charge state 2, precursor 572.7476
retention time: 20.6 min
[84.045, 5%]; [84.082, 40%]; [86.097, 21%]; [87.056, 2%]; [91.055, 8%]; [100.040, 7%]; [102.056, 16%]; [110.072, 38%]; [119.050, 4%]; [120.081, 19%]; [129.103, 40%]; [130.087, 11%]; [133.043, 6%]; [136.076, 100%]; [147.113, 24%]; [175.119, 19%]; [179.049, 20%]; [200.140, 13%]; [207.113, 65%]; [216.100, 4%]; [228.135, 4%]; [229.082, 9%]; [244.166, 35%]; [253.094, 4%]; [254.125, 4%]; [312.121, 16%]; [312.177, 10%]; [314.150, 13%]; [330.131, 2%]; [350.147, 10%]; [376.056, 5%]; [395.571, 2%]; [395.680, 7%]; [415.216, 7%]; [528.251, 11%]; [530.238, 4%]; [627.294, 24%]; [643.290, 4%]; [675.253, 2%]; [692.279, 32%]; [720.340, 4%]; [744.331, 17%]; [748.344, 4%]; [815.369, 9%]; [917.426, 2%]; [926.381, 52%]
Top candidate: [Acetyl]-GETATDSEHR [99%]
Mods: acetylation on the N-terminus; Calculated monoisotopic mass: 1143.4792 Da; Error: +1.2 ppm; Share of listed intensity explained: 21%; Stretches of unproven order: S7-E8
Explained peaks: y1 = 175.12, y2 = 312.18, y4 = 528.25, y5 = 643.29, y6 = 744.33, y7 = 815.37, b1 = 100.04, b2 = 229.08, b3 = 330.13, b3-H2O = 312.12, imm E-H2O = 84.05, imm E = 102.06, imm H = 110.07

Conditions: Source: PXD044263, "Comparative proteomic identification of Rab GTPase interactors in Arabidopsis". This sample is of Arabidopsis thaliana origin. Experimental condition: strain: Col-0; material: roots; treatment: naphthyl acetic acid; dose: 5 µM; time: 3 days after treatment (17 days growth); medium: 0.3x Murashige and Skoog, 1% sucrose, liquid; extract: anti-GFP co-immunoprecipitation of crosslinked microsomes. For digestion, trypsin was used. Instrument | Q Exactive.